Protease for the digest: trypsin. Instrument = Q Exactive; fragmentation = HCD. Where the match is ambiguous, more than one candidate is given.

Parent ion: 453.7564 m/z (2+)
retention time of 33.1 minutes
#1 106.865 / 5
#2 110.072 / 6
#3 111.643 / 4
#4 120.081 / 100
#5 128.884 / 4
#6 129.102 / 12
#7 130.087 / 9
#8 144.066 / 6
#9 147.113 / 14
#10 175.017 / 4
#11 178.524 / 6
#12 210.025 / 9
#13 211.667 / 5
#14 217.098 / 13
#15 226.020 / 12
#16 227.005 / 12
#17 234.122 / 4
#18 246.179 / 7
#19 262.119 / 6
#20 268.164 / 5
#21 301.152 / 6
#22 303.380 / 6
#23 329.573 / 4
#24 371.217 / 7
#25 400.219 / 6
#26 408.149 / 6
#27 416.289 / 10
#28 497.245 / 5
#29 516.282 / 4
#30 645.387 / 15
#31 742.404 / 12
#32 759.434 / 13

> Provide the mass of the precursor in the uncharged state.
(m/z − 1.00728) × 2 = 905.498 Da.

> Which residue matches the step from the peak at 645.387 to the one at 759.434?
Between the peaks lies a gap of 114.047, matching asparagine (N), for which the residue mass is 114.043.

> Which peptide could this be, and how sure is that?
FNTQAVVK
How sure: high
Other candidates: -

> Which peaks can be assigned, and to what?
120.081 imm. F
645.387 y6
147.113 y1
759.434 y7
742.404 y7-NH3
129.102 y1-H2O
416.289 y4
130.087 y1-NH3
371.217 y7-H2O++
246.179 y2
301.152 internal TQA
400.219 internal TQAV
262.119 b2
234.122 a2